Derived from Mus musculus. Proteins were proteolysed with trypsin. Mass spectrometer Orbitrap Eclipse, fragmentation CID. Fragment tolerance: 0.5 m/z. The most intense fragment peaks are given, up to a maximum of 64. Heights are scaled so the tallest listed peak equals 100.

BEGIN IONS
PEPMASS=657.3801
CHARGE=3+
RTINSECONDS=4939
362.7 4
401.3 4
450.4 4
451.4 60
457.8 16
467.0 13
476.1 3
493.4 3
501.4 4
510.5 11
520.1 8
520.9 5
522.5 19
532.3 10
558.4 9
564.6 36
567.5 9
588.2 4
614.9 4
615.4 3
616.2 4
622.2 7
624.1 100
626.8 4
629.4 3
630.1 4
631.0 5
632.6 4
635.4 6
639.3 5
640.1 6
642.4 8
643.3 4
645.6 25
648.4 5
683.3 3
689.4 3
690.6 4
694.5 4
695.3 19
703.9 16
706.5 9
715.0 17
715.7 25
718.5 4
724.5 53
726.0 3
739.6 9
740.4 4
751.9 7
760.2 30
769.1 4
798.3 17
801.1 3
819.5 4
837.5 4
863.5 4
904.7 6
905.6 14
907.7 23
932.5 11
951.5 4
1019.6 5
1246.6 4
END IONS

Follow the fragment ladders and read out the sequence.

With m/z 657.3801 and charge 3+, the precursor has a neutral mass of 1969.118 Da.

y ladder, starting at 19.018 for water plus a proton, read from the C-terminus:
y1 451.4: +432.4 = K(+304.21)
y2 564.6: +113.2 = L/I
y3 724.5: +159.9 = C(+57.02)
y4 837.5: +113.0 = L/I
y5 951.5: +114.0 = N
How far from the last y ion to MH+? 1018.6 = a gap that this step does not resolve

Start at 1.007 (a proton) and follow the b series from the N-terminus:
b2 493.4: +492.4 = possibly G + M, or S + T, after taking off the terminal +304.21
b4 718.5: +225.1 = possibly P + Q
b5 819.5: +101.0 = T
b6 932.5: +113.0 = L/I
b7 1019.6: +87.1 = S

From these steps alone: [gap 492.4][gap 225.1]TLSNLC[Carbamidomethyl]LK[TMTpro]. L = Leu or Ile.

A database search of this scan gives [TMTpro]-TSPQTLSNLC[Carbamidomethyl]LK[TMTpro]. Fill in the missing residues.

- [TMTpro]-TS: calculated 492.287, observed 492.4
- PQ: calculated 225.111, observed 225.1
Total: 1969.116 Da calculated, 1969.118 Da from the precursor.

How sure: 99%
Peak annotations: y1 = 451.4, y2 = 564.6, y3 = 724.5, y4 = 837.5, y5 = 951.5, y6²⁺ = 520.1, y10²⁺ = 739.6, b2 = 493.4, b4 = 718.5, b5 = 819.5, b6 = 932.5, b6²⁺ = 467.0, b7 = 1019.6, b7²⁺ = 510.5, b9²⁺ = 624.1, b10²⁺ = 703.9, b11²⁺ = 760.2, y3-H2O = 706.5, b6-H2O²⁺ = 457.8, b8-H2O²⁺ = 558.4, b8²⁺ or y7-H2O²⁺ = 567.5